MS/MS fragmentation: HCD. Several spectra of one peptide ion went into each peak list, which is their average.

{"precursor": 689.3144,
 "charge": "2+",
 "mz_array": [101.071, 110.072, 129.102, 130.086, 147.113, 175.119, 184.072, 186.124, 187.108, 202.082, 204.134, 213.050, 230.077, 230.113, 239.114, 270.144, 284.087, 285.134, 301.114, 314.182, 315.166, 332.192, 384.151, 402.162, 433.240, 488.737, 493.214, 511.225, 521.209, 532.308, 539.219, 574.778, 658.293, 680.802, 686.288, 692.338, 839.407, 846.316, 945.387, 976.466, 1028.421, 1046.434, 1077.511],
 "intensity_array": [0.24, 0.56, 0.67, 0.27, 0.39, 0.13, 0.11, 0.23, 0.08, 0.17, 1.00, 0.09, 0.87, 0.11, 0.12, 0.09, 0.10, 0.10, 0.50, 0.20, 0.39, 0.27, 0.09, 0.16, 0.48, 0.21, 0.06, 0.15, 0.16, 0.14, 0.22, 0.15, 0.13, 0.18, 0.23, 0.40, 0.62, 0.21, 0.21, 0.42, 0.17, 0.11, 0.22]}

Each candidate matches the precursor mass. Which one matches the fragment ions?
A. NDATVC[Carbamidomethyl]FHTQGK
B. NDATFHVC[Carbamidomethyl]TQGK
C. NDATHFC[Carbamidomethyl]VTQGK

C, that is, NDATHFC[Carbamidomethyl]VTQGK.

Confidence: 0.99
Fragment assignments: 101.071 = imm. Q | 110.072 = imm. H | 129.102 = y1-H2O+ | 130.086 = y1-NH3+ | 147.113 = y1+ | 186.124 = y2-H2O+ | 187.108 = y2-NH3+ | 202.082 = a2+ | 204.134 = y2+ | 213.050 = b2-NH3+ | 230.077 = b2+ | 230.113 = int TQ | 239.114 = int TH | 284.087 = b3-NH3+ | 285.134 = int HF | 301.114 = b3+ | 314.182 = y3-H2O+ | 315.166 = y3-NH3+ | 332.192 = y3+ | 384.151 = b4-H2O+ | 402.162 = b4+ | 433.240 = y4+ | 488.737 = y8++ | 511.225 = a5+ | 521.209 = b5-H2O+ | 532.308 = y5+ | 539.219 = b5+ | 574.778 = y10++ | 658.293 = a6+ | 680.802 = prec-NH3++ | 686.288 = b6+ | 692.338 = y6+ | 839.407 = y7+ | 846.316 = b7+ | 945.387 = b8+ | 976.466 = y8+ | 1028.421 = b9-H2O+ | 1046.434 = b9+ | 1077.511 = y9+